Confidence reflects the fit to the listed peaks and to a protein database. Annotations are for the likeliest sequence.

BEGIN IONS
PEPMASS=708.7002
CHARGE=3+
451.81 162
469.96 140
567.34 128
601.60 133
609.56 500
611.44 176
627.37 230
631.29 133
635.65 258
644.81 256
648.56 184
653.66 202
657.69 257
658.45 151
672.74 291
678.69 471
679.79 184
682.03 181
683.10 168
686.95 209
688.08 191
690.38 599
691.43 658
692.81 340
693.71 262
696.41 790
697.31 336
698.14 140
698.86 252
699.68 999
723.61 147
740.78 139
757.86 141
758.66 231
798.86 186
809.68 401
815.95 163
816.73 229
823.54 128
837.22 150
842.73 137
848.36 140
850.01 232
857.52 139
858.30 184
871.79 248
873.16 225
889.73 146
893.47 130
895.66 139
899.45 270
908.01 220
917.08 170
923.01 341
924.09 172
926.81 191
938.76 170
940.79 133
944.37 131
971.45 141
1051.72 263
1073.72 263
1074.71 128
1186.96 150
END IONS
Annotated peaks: 609.56 y5; 696.41 y6 +S; 809.68 y7 +L; 938.76 y8 +E; 469.96 y8²⁺; 1051.72 y9 +L; 917.08 y15²⁺; 926.81 b7; 1073.72 b8 +F; 758.66 b12²⁺; 697.31 y6 M+1; 1074.71 b8 M+1
Hits:
* YKPLFNYFLELSDTAFR [confident]
PTMs: none
Chemical formula: C103H146N22O27
Monoisotopic mass: 2123.0728 Da
Matched intensity: 23%
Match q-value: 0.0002
Precursor neutral mass: 2123.079 Da
Order not shown by the fragments: Y1-K2, P3-Y7, D13-R17

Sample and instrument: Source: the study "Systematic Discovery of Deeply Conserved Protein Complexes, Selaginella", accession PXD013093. The sample analysed here came from Selaginella moellendorffii. Conditions of this sample: run type: fraction series; material: green tissue; extract: native protein extract, size exclusion chromatography; fraction: SEC fraction 12. Enzyme: trypsin. Instrument | Orbitrap Fusion Lumos. Expect fragment mass errors of up to 0.5 m/z.